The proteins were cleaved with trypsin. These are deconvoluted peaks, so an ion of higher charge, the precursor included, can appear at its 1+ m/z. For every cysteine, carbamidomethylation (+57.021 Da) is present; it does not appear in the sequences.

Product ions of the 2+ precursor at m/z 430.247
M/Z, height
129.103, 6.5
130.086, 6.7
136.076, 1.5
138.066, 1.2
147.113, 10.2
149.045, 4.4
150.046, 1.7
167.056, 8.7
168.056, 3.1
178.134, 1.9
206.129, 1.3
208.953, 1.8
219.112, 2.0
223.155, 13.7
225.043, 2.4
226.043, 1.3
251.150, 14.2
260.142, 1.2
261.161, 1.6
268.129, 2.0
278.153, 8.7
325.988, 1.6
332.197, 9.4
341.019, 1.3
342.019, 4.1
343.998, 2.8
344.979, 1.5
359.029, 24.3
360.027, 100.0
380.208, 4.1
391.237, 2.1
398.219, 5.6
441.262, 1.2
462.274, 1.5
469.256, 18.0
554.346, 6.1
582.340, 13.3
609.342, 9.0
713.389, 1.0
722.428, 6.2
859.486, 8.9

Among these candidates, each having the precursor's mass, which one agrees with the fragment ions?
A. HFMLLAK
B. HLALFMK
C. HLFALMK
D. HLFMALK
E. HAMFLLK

The answer is C. Compare the matched b and y ions: 3 for A, 7 for B, 10 for C, 7 for D and 3 for E.

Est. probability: 99%
Peak annotations:
  469.256 b(4)+
  251.150 b(2)+
  223.155 a(2)+
  582.340 b(5)+
  147.113 y(1)+
  332.197 internal LFA
  609.342 y(5)+
  859.486 parent+
  278.153 y(2)+
  130.086 y(1)-NH3+
  129.103 y(1)-H2O+
  722.428 y(6)+
  554.346 a(5)+
  398.219 b(3)+
  380.208 b(3)-H2O+
  391.237 y(3)+
  462.274 y(4)+
  441.262 a(4)+
  260.142 y(2)-H2O+